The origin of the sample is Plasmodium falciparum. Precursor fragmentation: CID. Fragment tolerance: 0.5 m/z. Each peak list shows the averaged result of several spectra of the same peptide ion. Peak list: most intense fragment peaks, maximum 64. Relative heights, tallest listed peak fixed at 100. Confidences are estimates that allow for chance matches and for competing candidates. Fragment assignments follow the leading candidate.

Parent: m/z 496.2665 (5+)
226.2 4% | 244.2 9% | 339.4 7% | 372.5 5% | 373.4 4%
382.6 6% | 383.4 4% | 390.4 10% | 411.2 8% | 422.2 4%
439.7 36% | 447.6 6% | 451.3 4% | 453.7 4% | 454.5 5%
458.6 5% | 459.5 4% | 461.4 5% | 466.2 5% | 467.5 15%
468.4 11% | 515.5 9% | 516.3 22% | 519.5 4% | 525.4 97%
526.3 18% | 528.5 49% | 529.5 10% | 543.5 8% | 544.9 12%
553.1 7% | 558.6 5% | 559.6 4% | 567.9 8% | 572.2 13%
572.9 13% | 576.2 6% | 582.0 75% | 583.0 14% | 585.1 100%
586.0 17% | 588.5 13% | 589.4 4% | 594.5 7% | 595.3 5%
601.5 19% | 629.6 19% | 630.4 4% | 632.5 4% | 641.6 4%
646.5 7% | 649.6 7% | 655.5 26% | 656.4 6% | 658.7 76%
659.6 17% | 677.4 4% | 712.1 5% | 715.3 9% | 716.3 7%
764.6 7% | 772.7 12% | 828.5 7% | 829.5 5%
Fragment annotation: 244.2 y2 +PK, 828.5 y7, 528.5 y9^2 +VK, 585.1 y10^2 +I, 439.7 y11^3 +F, 715.3 y12^2 +L, 772.7 y13^2 +D, 515.5 y13^3, 572.2 y15^3 +GL, 411.2 b8^2, 525.4 b10^2 +LD, 582.0 b11^2 +L, 655.5 b12^2 +F, 572.9 b11-H2O^2, 658.7 y11^2 or y18^3, 829.5 y7+i
Matches:
1. THHEGDSGLDLFIVKDEVLKPK 99%
Modified residues: none | Matched intensity: 59% | Order not shown by the fragments: T1-S7, V14-K15, D16-K20, P21-K22